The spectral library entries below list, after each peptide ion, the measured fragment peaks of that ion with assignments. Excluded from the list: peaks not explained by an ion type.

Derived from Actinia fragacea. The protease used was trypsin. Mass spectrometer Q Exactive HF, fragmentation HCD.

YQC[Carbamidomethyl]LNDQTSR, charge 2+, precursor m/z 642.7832
101.071 10 imm. Q
133.043 13 imm. C(cam)
136.075 100 imm. Y
175.118 26 y1
262.150 6 y2
275.101 14 b2-NH3
289.095 5 internal-QC[Carbamidomethyl]
292.128 41 b2
345.186 9 y3-H2O
363.197 8 y3
452.157 14 b3
491.253 17 y4
552.244 17 y9-H2O^2
606.281 14 y5
720.322 40 y6
833.408 34 y7
976.412 10 y8-NH3
993.437 97 y8
1104.470 15 y9-NH3
Conf.: near certain, 99%

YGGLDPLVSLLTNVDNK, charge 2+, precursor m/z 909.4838
129.102 16 y1-H2O
136.075 32 imm. Y
143.118 10 internal-GL-CO
147.112 6 y1
171.112 10 internal-GL
183.149 21 internal-PL-CO
185.164 8 internal-LV-CO
193.096 7 a2
211.143 34 internal-PL
213.086 6 internal-DP
213.159 14 internal-LV
221.091 36 b2
228.133 12 internal-GGL
229.117 10 internal-LD
261.155 25 y2
278.112 93 b3
286.139 22 internal-GLD
310.211 20 internal-PLV
326.170 19 internal-LDP
343.160 43 internal-GGLD
363.201 46 a4
376.182 23 y3
391.194 11 b4
397.243 8 internal-PLVS
425.237 13 internal-DPLV
475.247 8 y4
478.228 17 a5
488.214 10 b5-H2O
506.222 63 b5
510.327 9 internal-PLVSL
589.291 23 y5
623.408 9 internal-PLVSLL
656.873 9 y12^2
657.374 11 y12^2 isotope
690.337 45 y6
716.356 20 b7
803.421 35 y7
815.425 24 b8
916.503 20 y8
1003.536 99 y9
1102.604 45 y10
1215.696 10 y11
1295.723 12 y12-NH3
1312.741 100 y12
1427.766 26 y13
Conf.: near certain, 99%

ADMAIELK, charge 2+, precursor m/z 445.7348
102.055 13 imm. E
104.053 43 imm. M
129.102 100 y1-H2O
130.086 57 y1-NH3
147.112 94 y1
159.076 26 a2
187.071 20 b2
260.196 52 y2
318.110 14 b3
371.226 14 y3-H2O
502.323 19 y4
573.357 36 y5
704.395 20 y6
819.423 13 y7
Conf.: near certain, 99%

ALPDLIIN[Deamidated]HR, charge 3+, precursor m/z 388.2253
110.072 6 imm. H
157.108 4 y1-H2O
157.134 71 a2
175.119 31 y1
185.129 18 b2
312.178 100 y2
326.171 39 internal-LPD
326.851 6 y8^3
342.202 5 internal-DLI
366.177 5 internal-IN[Deamidated]H
427.204 20 y3
439.255 10 internal-LPDL
441.248 4 y7^2
540.287 26 y4
653.372 13 y5
766.453 7 y6
881.479 14 y7
Conf.: near certain, 99%

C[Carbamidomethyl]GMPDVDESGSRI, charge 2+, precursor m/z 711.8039
102.055 2 imm. E
104.053 11 imm. M
133.043 5 a1
185.092 3 internal-PD-CO
190.065 5 a2
213.087 10 internal-PD
218.060 67 b2
312.156 3 internal-PDV
321.105 5 a3
349.100 51 b3
427.182 5 internal-PDVD
432.257 4 y4
519.289 9 y5
537.757 20 y10^2
603.276 2 y11^2
630.320 2 y6-H2O
648.331 12 y6
703.293 2 precursor-NH3^2
763.357 18 y7
862.426 20 y8
977.454 11 y9
1056.494 2 y10-H2O
1057.479 2 y10-NH3
1074.505 100 y10
1205.546 4 y11
1262.571 3 y12
Conf.: near certain, 99%

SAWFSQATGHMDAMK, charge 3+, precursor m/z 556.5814
101.071 15 imm. Q
104.053 8 imm. M
110.071 18 imm. H
120.081 38 imm. F
129.102 27 y1-H2O
130.086 17 y1-NH3
131.081 50 a2
147.112 25 y1
159.076 22 b2
159.091 100 imm. W
207.112 7 internal-FS-CO
216.097 14 internal-SQ
235.107 11 internal-FS
278.152 7 y2
306.159 17 internal-WF-CO
334.153 6 internal-WF
345.154 12 b3
349.189 7 y3
464.216 6 y4
536.731 10 y10-NH3^2
588.757 15 y11^2
595.256 10 y5
662.289 9 y12^2
732.311 5 y6
789.335 12 y7
890.381 21 y8
961.418 26 y9
1176.509 10 y11
Conf.: near certain, 99%